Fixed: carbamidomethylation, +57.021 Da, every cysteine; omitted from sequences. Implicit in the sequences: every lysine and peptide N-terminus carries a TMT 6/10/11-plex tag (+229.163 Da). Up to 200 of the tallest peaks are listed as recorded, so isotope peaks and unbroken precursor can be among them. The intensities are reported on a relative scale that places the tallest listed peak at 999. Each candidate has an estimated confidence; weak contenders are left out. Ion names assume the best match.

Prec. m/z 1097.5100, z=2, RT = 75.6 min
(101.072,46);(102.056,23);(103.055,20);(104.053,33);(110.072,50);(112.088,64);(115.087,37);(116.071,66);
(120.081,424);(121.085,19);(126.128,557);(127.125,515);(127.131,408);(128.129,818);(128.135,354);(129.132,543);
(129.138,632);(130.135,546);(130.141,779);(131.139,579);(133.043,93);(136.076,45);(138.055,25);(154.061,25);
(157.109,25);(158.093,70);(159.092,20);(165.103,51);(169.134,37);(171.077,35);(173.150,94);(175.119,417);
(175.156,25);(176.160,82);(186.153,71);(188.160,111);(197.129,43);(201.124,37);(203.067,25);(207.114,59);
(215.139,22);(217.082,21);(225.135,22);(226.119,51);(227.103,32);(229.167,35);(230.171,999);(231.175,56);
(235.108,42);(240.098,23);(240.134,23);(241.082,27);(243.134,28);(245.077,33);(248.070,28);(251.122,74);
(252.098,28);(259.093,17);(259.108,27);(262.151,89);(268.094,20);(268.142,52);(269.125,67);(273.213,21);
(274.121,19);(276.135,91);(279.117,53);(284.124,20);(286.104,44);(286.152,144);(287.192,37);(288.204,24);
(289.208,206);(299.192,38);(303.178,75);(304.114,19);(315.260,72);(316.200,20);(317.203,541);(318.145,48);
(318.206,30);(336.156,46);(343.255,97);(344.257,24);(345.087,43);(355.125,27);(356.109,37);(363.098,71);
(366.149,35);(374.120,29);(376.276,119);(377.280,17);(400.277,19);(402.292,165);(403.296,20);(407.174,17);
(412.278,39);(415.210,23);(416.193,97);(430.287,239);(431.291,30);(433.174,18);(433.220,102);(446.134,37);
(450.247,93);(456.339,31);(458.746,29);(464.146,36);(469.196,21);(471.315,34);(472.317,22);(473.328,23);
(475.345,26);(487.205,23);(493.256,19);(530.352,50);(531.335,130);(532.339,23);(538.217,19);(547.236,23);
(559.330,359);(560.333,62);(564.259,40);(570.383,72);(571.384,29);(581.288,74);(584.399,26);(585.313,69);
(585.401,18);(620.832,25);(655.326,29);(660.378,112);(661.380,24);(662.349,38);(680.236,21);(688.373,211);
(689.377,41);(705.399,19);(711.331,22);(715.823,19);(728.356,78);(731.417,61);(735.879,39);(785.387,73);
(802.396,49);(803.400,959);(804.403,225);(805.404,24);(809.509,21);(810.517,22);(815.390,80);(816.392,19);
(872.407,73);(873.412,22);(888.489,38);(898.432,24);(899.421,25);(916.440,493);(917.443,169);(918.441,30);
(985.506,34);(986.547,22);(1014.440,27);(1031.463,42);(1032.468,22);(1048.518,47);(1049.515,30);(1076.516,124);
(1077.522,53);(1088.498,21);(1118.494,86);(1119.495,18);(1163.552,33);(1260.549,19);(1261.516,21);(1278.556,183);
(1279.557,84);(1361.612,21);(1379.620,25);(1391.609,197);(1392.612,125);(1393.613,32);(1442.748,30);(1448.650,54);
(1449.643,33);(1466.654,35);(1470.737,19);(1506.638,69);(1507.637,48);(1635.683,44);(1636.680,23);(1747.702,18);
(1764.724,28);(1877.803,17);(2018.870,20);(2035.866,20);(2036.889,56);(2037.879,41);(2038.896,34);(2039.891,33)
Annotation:
| m/z | ion |
|---|---|
| 230.171 | cleaved tag |
| 803.400 | b5 |
| 128.129 | reporter ion |
| 130.141 | reporter ion |
| 129.138 | reporter ion |
| 131.139 | reporter ion |
| 126.128 | reporter ion |
| 130.135 | reporter ion |
| 129.132 | reporter ion |
| 317.203 | b1 |
| 127.125 | reporter ion |
| 916.440 | y7 |
| 120.081 | imm(F) |
| 175.119 | y1 |
| 127.131 | reporter ion |
| 559.330 | b3 |
| 128.135 | reporter ion |
| 430.287 | b2 |
| 804.403 | b5 isotope |
| 688.373 | b4 |
| 289.208 | a1 |
| 1391.609 | y11 |
| 917.443 | y7 isotope |
| 402.292 | a2 |
| 286.152 | y2-NH3 |
| 531.335 | a3 |
| 1392.612 | y11 isotope |
| 1076.516 | b7 |
| 660.378 | a4 |
| 433.220 | y3-NH3 |
| 133.043 | imm(C(cam)) |
| 450.247 | y3 |
| 276.135 | internal FQ |
| 1118.494 | y9 |
| 815.390 | y6 |
| 728.356 | y5 |
| 303.178 | y2 |
| 251.122 | internal FM-CO |
| 581.288 | y4 |
| 785.387 | b5-H2O |
| 363.098 | internal CSD |
| 158.093 | y1-NH3 |
| 1506.638 | y12 |
| 112.088 | imm(R-NH3) |
| 560.333 | b3 isotope |
| 207.114 | internal SF-CO |
| 231.175 | cleaved tag isotope |
| 1448.650 | b11-H2O |
| 279.117 | internal FM |
| 1077.522 | b7 isotope |
| 1507.637 | y12 isotope |
| 318.145 | internal TSF-H2O |
| 1048.518 | a7 |
| 101.072 | imm(Q) |
| 336.156 | internal TSF |
| 286.104 | internal SDT-H2O |
| 1635.683 | y13 |
| 345.087 | internal CSD-H2O |
| 235.108 | internal SF |
| 1031.463 | y8 |
| 689.377 | b4 isotope |
| 564.259 | y4-NH3 |
| 412.278 | b2-H2O |
| 356.109 | internal EED-H2O |
| 464.146 | internal CSDT |
| 366.149 | internal SFM |
| 1466.654 | b11 |
| 1449.643 | b11-H2O isotope |
| 245.077 | internal ED |
| 104.053 | imm(M) |
| 1163.552 | b8 |
| 1393.613 | y11 2nd isotope |
| 318.206 | b1 isotope |
| 918.441 | y7 2nd isotope |
| 431.291 | b2 isotope |
| 1049.515 | a7 isotope |
| 374.120 | internal EED |
| 243.134 | internal LE |
| 248.070 | internal CS |
| 1764.724 | y14 |
| 241.082 | internal EE-H2O |
| 1014.440 | y8-NH3 |
| 1379.620 | b10 |
| 203.067 | internal SD |
| 157.109 | y1-H2O |
| 661.380 | a4 isotope |
| 805.404 | b5 2nd isotope |
| 898.432 | y7-H2O |
| 102.056 | imm(E) |
| 532.339 | a3 isotope |
| 487.205 | internal LEED |
| 1636.680 | y13 isotope |
| 1032.468 | y8 isotope |
| 215.139 | internal LE-CO |
| 711.331 | y5-NH3 |
| 217.082 | internal DT |
| 1088.498 | parent-H2O 2+ |
| 1361.612 | b10-H2O |
| 403.296 | a2 isotope |
| 816.392 | y6 isotope |
| 274.121 | internal IC |
| 304.114 | internal SDT |
| 121.085 | imm(F) isotope |
| 1119.495 | y9 isotope |
| 1747.702 | y14-NH3 |
| 1877.803 | y15 |
| 259.093 | internal EE |
| 407.174 | internal MFQ |
Sequence: SLEEDICSDTSFMFQR - firm
Modifications: only the fixed ones | Chemical formula: C90[13C]4H145N22[15N]O33S2 | Theoretical neutral mass: 2192.9921 Da | Intensity explained: 81% | Cleavages seen: 14 of 15 | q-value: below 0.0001 | Taxon: Mus musculus | Order taken from the database: I6-C7

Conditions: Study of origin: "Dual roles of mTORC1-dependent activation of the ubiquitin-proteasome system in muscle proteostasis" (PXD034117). Source species: Mus musculus. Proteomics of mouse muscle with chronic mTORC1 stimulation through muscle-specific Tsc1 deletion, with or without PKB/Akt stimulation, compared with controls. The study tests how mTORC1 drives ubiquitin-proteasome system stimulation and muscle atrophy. Gastrocnemius or tibialis anterior lysed in SDC, trypsin digested, TMT 10-plex labeled, high-pH fractionated into 12 fractions; nanoLC (EASY-nLC 1000, C18, 90 min gradient) on Q Exactive HF, HCD. Conditions of this sample: material: skeletal muscle. Proteins were proteolysed with trypsin. Spectra from Q Exactive HF.